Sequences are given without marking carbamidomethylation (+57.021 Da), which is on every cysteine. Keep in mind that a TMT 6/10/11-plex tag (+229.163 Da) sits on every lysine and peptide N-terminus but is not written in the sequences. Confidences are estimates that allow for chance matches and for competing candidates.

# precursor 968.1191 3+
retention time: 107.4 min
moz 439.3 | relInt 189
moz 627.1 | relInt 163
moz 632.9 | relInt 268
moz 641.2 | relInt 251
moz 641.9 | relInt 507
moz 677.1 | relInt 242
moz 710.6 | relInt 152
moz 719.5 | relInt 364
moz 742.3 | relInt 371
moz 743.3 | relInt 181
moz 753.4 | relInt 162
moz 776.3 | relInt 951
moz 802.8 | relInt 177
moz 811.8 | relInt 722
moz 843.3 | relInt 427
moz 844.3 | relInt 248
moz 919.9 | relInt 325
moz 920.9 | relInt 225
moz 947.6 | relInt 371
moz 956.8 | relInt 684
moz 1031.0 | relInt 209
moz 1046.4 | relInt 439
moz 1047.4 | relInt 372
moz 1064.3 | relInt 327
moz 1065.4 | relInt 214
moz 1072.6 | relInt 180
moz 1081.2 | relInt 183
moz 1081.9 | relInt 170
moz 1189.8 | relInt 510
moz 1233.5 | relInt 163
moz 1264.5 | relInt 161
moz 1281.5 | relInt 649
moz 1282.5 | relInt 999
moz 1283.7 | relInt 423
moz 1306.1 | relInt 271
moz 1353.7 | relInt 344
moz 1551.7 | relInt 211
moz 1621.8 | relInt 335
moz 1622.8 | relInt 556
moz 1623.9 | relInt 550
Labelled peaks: 439.3: y3 +YTR, 627.1: y5 +TS, 742.3: y6 +D, 843.3: y7 +T, 1281.5: y11, 641.2: y11^2, 677.1: y12^2 +A, 919.9: y16^2, 1064.3: b7, 776.3: b11^2, 1621.8: b12 +A, 811.8: b12^2, 1031.0: b16^2, 1081.2: b17^2 +T, 1264.5: y11-NH3, 1046.4: b7-H2O, 802.8: b12-H2O^2 or b12-NH3^2, 743.3: y6 isotope, 844.3: y7 isotope, 1065.4: b7 isotope
First choice: TS[Phospho]TFCGTPEFLAPEVLTDTSYTR
Posterior probability: 0.35
Close rivals: T[Phospho]STFCGTPEFLAPEVLTDTSYTR (0.25); TST[Phospho]FCGTPEFLAPEVLTDTSYTR (0.20); TSTFCGT[Phospho]PEFLAPEVLTDTSYTR (0.10)
Protein's organism: Homo sapiens
Observed mass: 2901.335 Da

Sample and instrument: The sample was prepared from Homo sapiens. Conditions of this sample: strain: HEK293T; material: cells; extract: phosphopeptide enrichment (Fe-NTA); fraction: 5. Peptides were produced with trypsin as the protease. The measurements used Orbitrap Fusion Lumos as the mass spectrometer and CID for fragmentation. Low-resolution MS/MS; allow 0.5 m/z on fragment masses.